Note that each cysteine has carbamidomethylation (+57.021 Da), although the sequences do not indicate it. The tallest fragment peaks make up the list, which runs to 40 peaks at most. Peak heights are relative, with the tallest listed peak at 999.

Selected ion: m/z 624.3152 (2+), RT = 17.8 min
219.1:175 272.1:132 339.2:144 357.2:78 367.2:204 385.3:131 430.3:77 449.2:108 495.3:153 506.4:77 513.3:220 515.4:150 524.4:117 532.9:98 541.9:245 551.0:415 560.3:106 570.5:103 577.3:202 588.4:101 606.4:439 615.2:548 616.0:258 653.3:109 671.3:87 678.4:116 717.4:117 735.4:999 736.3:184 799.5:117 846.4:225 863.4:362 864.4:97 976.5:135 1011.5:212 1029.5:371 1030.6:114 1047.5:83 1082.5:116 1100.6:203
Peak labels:
219.1	y2
272.1	b3
357.2	a4
367.2	b4-H2O
385.3	b4
449.2	y4
495.3	b5-H2O
506.4	b10-H2O++
513.3	b5
515.4	b10++ or y10-H2O++
524.4	y10++
551.0	b11++ or y11-H2O++
577.3	y5
615.2	precursor-H2O++
653.3	b7-H2O
671.3	b7
678.4	y6
717.4	y7-H2O
735.4	y7
736.3	y7 isotope
799.5	b8
846.4	y8-NH3
863.4	y8
864.4	y8 isotope
976.5	y9
1011.5	b10-H2O
1029.5	b10
1047.5	y10
1082.5	b11-H2O
1100.6	b11
Peptide candidates:
1. EAALQGTKTEAE: very high, 99%
Modified residues: none | Molecular formula: C51H86N14O22 | Theoretical neutral mass: 1246.6041 Da | Matched intensity: 79% | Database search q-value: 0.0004 | Observed mass: 1246.616 Da | Cleavage: one end was not made by the enzyme

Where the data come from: Recorded for this sample: run type: standard; material: synthetic tryptic peptide pool. Spectra were recorded on Orbitrap Fusion ETD using CID fragmentation. Expect fragment mass errors of up to 0.5 m/z. No biological sample was used; the peptides were synthesised.